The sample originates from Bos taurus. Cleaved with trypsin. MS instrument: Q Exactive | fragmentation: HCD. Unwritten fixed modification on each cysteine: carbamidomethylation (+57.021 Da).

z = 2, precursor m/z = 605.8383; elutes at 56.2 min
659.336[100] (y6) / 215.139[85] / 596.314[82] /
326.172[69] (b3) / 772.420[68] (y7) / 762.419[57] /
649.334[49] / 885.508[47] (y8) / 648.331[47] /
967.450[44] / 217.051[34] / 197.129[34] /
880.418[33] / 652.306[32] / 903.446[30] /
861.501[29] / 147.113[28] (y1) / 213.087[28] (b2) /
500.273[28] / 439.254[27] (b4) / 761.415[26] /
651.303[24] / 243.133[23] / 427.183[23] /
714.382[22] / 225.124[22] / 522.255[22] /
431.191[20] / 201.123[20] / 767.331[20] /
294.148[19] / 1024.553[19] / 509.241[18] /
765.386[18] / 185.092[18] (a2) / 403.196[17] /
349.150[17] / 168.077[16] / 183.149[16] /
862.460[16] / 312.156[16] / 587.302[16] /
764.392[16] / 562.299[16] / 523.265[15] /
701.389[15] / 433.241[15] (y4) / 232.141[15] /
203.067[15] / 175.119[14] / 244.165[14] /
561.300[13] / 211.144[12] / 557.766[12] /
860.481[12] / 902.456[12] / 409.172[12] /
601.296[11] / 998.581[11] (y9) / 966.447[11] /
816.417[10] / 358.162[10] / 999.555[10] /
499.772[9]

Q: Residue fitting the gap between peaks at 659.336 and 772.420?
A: Delta = 113.084; match: leucine or isoleucine (L/I) (residue mass 113.084).

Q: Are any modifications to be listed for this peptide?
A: No, nothing to report.

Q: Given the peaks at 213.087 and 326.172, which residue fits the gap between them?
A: A residue mass of 113.084, that of leucine or isoleucine (L/I), matches the observed gap of 113.085.

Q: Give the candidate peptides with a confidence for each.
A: DPIILPEASQK (99%)
Probable co-eluting peptide: QGYVLSSIEGR/2 at m/z 604.82, with 175.119 y1, 232.141 y2, 349.150 b3, 561.300 b5, 648.331 b6, 761.415 y7, 860.481 y8